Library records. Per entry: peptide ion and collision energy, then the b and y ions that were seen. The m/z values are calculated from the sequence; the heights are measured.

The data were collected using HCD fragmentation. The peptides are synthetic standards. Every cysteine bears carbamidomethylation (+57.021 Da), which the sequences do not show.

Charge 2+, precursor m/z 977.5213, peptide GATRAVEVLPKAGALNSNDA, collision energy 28
897.515  100 <b9> | 932.997  58 <b19^2+> | 1057.527  49 <y11> | 784.431  27 <b8> | 1122.663  16 <b11> | 685.363  14 <b7> | 875.484  13 <b18^2+> | 774.946  13 <b16^2+> | 1193.700  11 <b12> | 832.380  10 <y9>
1170.611  9 <y12> | 556.320  6 <b6> | 960.474  6 <y10> | 818.462  6 <b17^2+> | 1434.843  5 <b15> | 761.342  5 <y8> | 1321.759  5 <b14> | 633.284  5 <y6> | 520.200  5 <y5> | 994.568  4 <b10>
386.215  4 <b4> | 1269.680  3 <y13> | 1398.722  3 <y14> | 913.492  2 <y18^2+> | 1250.722  2 <b13> | 457.252  2 <b5> | 704.321  2 <y7> | 406.157  2 <y4> | 319.125  2 <y3> | 717.925  1 <b15^2+>
597.354  1 <b12^2+> | 862.968  1 <y17^2+> | 625.864  1 <b13^2+> | 661.383  1 <b14^2+> | 205.082  1 <y2>

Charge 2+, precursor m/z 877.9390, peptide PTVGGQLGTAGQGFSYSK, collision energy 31
1102.516  100 <y11> | 199.108  63 <b2> | 873.410  55 <y8> | 484.240  47 <y4> | 688.330  47 <y6> | 1215.600  46 <y12> | 234.145  44 <y2> | 1457.702  42 <y15> | 540.278  37 <b6> | 944.447  35 <y9>
653.362  28 <b7> | 397.208  25 <y3> | 1045.495  24 <y10> | 298.176  21 <b3> | 355.198  17 <b4> | 1400.680  17 <y14> | 147.113  16 <y1> | 1556.770  13 <y16> | 631.309  12 <y5> | 816.389  10 <y7>
523.251  10 <y10^2+> | 882.468  8 <b10> | 1343.659  7 <y13> | 1067.548  6 <b12> | 778.889  6 <y16^2+> | 811.431  5 <b9> | 412.219  5 <b5> | 710.383  4 <b8> | 1657.818  3 <y17> | 939.489  3 <b11>
1124.569  3 <b13> | 1521.733  2 <b16> | 1271.638  2 <b14> | 829.413  2 <y17^2+> | 729.355  2 <y15^2+>

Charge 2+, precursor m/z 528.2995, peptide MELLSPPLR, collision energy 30
569.341  100 <y5> | 261.090  88 <b2> | 795.509  68 <y7> | 682.425  67 <y6> | 482.309  58 <y4> | 374.174  45 <b3> | 924.551  15 <y8> | 175.119  4 <y1> | 385.256  4 <y3> | 241.658  3 <y4^2+>
285.174  3 <y5^2+> | 487.258  3 <b4> | 574.291  2 <b5>

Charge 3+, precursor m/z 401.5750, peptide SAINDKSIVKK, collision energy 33
147.113  100 <y1> | 275.208  61 <y2> | 466.282  57 <y8^2+> | 574.392  46 <y5> | 159.076  45 <b2> | 931.557  37 <y8> | 522.824  32 <y9^2+> | 374.276  30 <y3> | 817.514  25 <y7> | 702.487  19 <y6>
409.261  10 <y7^2+> | 487.360  10 <y4> | 351.747  10 <y6^2+> | 716.357  7 <b7> | 272.160  5 <b3>

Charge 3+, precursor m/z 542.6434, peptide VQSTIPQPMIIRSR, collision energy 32
699.898  100 <y12^2+> | 549.316  81 <y9^2+> | 228.134  23 <b2> | 656.382  12 <y11^2+> | 872.513  9 <y7> | 605.858  9 <y10^2+> | 436.760  9 <y7^2+> | 763.927  6 <y13^2+> | 1097.625  5 <y9> | 175.119  4 <y1>
682.890  3 <b12^2+> | 500.790  3 <y8^2+> | 315.166  3 <b3> | 726.406  2 <b13^2+> | 262.151  1 <y2> | 1000.572  1 <y8> | 644.420  1 <y5> | 418.252  1 <y3> | 416.214  1 <b4>

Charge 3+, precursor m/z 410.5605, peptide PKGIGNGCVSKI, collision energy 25
347.229  100 <y3> | 446.297  95 <y4> | 132.102  31 <y1> | 260.197  28 <y2> | 606.328  23 <y5> | 453.282  20 <b5> | 663.349  20 <y6> | 226.155  18 <b2> | 303.668  18 <y5^2+> | 549.790  13 <b11^2+>
396.261  13 <b4> | 312.677  11 <b7^2+> | 332.178  10 <y6^2+> | 566.811  10 <y11^2+> | 624.346  10 <b7> | 223.652  9 <y4^2+>

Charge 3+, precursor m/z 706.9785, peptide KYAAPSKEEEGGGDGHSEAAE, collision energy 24
995.917  100 <y20^2+> | 914.385  84 <y19^2+> | 843.348  72 <y17^2+> | 148.060  40 <y1> | 434.240  37 <b4> | 915.400  35 <b18^2+> | 878.866  31 <y18^2+> | 950.919  30 <b19^2+> | 567.277  26 <b10^2+> | 700.290  24 <y7>
219.098  24 <y2> | 807.363  23 <b16^2+> | 292.166  20 <b2> | 710.323  20 <b14^2+> | 363.203  12 <b3> | 850.879  11 <b17^2+> | 502.756  11 <b9^2+> | 929.360  11 <y10> | 290.135  10 <y3> | 815.317  9 <y8>
595.788  8 <b11^2+> | 1115.424  7 <y12> | 438.235  7 <b8^2+> | 506.209  6 <y5> | 872.338  6 <y9> | 618.325  5 <b6> | 652.810  5 <b13^2+> | 746.420  5 <b7> | 643.268  4 <y6> | 624.299  4 <b12^2+>
419.177  3 <y4> | 1004.505  3 <b9> | 1244.466  3 <y13>

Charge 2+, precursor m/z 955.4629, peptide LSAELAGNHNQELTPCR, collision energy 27
432.202  100 <y3> | 1325.602  80 <y11> | 1396.639  58 <y12> | 755.365  51 <y13^2+> | 533.250  49 <y4> | 1478.723  48 <b14> | 1154.537  45 <y9> | 1017.478  44 <y8> | 698.823  42 <y12^2+> | 855.405  38 <y15^2+>
401.203  31 <b4> | 898.921  26 <y16^2+> | 663.304  25 <y11^2+> | 1377.676  24 <b13> | 819.886  23 <y14^2+> | 775.377  21 <y6> | 893.448  19 <b9> | 1268.580  18 <y10> | 1264.592  18 <b12> | 903.435  18 <y7>
646.334  15 <y5> | 1509.723  15 <y13> | 1007.490  13 <b10> | 514.287  13 <b5> | 585.324  6 <b6> | 1135.549  5 <b11> | 175.119  5 <y1>

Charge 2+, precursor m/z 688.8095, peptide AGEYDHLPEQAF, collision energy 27
786.342  100 <b7> | 166.086  96 <y1> | 570.751  70 <b10^2+> | 1012.437  65 <b9> | 237.123  60 <y2> | 1140.496  52 <b10> | 606.270  36 <b11^2+> | 506.722  32 <b9^2+> | 1211.533  25 <b11> | 258.108  21 <b3>
591.277  20 <y5> | 883.394  19 <b8> | 129.066  14 <b2> | 365.182  10 <y3> | 442.201  8 <b8^2+> | 956.447  4 <y8>